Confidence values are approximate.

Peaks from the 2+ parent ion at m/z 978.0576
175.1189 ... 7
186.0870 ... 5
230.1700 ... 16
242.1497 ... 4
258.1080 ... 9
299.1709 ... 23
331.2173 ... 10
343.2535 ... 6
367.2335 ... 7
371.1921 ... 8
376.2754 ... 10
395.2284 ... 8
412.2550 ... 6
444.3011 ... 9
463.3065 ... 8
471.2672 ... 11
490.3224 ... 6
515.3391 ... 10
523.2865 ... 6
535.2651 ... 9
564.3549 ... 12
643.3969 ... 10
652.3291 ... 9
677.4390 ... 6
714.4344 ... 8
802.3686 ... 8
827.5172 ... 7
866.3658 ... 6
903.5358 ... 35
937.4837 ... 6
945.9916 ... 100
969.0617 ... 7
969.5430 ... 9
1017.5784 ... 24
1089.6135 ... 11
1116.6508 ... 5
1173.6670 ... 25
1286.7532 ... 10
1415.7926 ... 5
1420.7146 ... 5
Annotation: b2+ (186.0870), tag ion (230.1700), int(IQ) (242.1497), int(QE) (258.1080), b3+ (299.1709), int(IQE) (371.1921), y1+ (376.2754), b4-NH3+ (395.2284), b4+ (412.2550), y2+ (463.3065), b5-NH3+ (523.2865), y3+ (564.3549), b6-NH3+ (652.3291), y4+ (677.4390), y6+ (903.5358), prec-NH3++ (969.5430), y7+ (1017.5784), y8+ (1116.6508), y9+ (1173.6670), y10+ (1286.7532), y11+ (1415.7926)
Top candidate: QGLIQELGVNPELTSK[+229.1629] - high, 99%
Elemental formula: C83[13C]4H148N21[15N]O28; Intensity explained: 50%; Backbone bonds with an ion: 13 of 15; Species: Oceanidesulfovibrio marinus; Neutral mass: 1954.101 Da; Order taken from the database: Q1-G2, P11-E12

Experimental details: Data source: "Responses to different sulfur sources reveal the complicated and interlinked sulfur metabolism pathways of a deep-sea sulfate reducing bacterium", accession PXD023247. Sample organism: Oceanidesulfovibrio marinus. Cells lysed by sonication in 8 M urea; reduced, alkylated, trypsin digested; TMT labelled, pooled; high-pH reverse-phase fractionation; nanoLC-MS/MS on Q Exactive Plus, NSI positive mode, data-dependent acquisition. Experimental condition: run type: fraction series; strain: CS1; material: cells. Digest: trypsin. Instrument and fragmentation method: Q Exactive Plus, HCD.